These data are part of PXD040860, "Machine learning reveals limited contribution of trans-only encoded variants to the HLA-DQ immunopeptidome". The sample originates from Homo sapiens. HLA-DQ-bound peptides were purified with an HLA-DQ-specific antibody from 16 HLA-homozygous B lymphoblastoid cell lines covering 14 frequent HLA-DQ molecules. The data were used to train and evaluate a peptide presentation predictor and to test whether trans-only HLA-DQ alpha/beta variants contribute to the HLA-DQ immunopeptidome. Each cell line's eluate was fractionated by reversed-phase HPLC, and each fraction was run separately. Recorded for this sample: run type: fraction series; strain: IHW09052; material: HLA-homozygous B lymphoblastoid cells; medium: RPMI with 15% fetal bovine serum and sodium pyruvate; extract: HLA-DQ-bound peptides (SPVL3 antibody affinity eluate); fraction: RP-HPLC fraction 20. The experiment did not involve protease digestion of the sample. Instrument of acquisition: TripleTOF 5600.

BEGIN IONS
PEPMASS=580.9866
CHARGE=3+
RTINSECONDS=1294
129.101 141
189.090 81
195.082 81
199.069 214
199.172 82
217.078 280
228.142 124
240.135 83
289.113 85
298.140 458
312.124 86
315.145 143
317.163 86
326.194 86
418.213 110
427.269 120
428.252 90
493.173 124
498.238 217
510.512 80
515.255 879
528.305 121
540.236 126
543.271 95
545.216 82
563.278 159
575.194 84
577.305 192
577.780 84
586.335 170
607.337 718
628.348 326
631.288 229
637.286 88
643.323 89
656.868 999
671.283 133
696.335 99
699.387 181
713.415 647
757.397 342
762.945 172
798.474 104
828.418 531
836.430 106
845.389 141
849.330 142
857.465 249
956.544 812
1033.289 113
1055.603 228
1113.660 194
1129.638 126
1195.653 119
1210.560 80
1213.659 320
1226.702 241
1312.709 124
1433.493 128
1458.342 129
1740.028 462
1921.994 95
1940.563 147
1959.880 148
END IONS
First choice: DTVIVGTVKAELPEGRG, 99%
Monoisotopic mass: 1739.9418 Da
Precursor mass error: -2.2 ppm
Share of listed intensity explained: 53%
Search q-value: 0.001
From protein: Tumor necrosis factor receptor superfamily member 8 (TNFRSF8, P28908)
Residues: 523-539
Measured neutral mass: 1739.938 Da
Fragment ions: 189.09 [a2], 199.07 [b2-H2O], 217.08 [b2], 298.14 [b3-H2O], 428.25 [internal-VKAE], 498.24 [y5-NH3], 515.26 [y5], 528.31 [b5], 607.34 [y12++], 628.35 [y6], 656.87 [y13++], 713.42 [y14++], 757.40 [y7], 762.95 [y15++], 828.42 [y8], 1055.60 [y10], 1195.65 [y12-H2O], 1213.66 [y12], 1226.70 [b12], 1312.71 [y13]